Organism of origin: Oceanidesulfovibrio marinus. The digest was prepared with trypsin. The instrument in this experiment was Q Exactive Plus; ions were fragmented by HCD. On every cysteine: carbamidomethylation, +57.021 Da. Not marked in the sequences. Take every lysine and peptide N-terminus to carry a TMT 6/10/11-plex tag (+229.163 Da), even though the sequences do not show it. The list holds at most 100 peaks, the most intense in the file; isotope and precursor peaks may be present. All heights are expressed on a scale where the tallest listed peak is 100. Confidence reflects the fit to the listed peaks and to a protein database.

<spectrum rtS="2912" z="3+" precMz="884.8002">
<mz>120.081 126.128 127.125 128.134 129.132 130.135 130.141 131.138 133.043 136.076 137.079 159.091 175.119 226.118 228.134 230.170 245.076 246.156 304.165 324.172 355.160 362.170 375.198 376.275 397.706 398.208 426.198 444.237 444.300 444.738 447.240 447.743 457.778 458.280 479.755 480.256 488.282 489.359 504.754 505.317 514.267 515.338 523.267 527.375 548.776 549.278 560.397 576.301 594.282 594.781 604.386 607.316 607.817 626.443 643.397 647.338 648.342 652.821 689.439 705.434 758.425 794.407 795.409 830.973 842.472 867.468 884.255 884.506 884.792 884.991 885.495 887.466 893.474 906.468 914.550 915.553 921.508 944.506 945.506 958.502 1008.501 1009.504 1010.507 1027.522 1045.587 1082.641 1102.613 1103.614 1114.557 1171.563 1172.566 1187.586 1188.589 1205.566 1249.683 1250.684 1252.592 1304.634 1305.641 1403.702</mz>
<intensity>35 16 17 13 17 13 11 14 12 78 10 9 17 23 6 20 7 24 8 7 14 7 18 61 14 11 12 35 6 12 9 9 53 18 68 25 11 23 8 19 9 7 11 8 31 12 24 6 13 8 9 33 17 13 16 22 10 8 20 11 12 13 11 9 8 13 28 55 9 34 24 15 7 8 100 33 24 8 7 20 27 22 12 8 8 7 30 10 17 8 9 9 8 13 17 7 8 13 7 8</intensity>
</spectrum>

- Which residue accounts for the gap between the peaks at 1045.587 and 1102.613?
  Delta = 57.026; match: glycine (G) (residue mass 57.021).

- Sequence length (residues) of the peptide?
  Its length is 20 residues.

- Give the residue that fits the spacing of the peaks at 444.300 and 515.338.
  For a gap of 71.038, the match is alanine (A), with residue mass 71.037.

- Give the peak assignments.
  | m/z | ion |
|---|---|
| 376.275 | y1 +K |
| 489.359 | y2 +I |
| 560.397 | y3 +A |
| 689.439 | y4 +E |
| 914.550 | y6 +PQ |
| 457.778 | y6^2 |
| 1045.587 | y7 +M |
| 1102.613 | y8 +G |
| 1249.683 | y9 +F |
| 444.300 | b2 +TI |
| 515.338 | b3 +A |
| 643.397 | b4 +Q |
| 758.425 | b5 +D |
| 887.466 | b6 +E |
| 958.502 | b7 +A |
| 1205.566 | b9 +SC |
| 1304.634 | b10 +V |
| 1403.702 | b11 +V |
| 1027.522 | b8-H2O |
| 884.792 | p^3 |
| 304.165 | internal VFG |
| 355.160 | internal PQE |
| 426.198 | internal PQEA |
| 120.081 | immonium F |
| 133.043 | immonium C(cam) |
| 230.170 | cleaved tag |
| 126.128 | tag reporter |
| 127.125 | tag reporter |
| 128.134 | tag reporter |
| 129.132 | tag reporter |
| 130.135 | tag reporter |
| 130.141 | tag reporter |
| 131.138 | tag reporter |
| 458.280 | y6^2 M+1 |
| 915.553 | y6 M+1 |
| 1103.614 | y8 M+1 |
| 1250.684 | y9 M+1 |
| 1305.641 | b10 M+1 |

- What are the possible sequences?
  TIAQDEASCVVFGMPQEAIK
Est. probability: 99%

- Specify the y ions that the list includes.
  y1, y2, y3, y4, y6, y7, y8 and y9.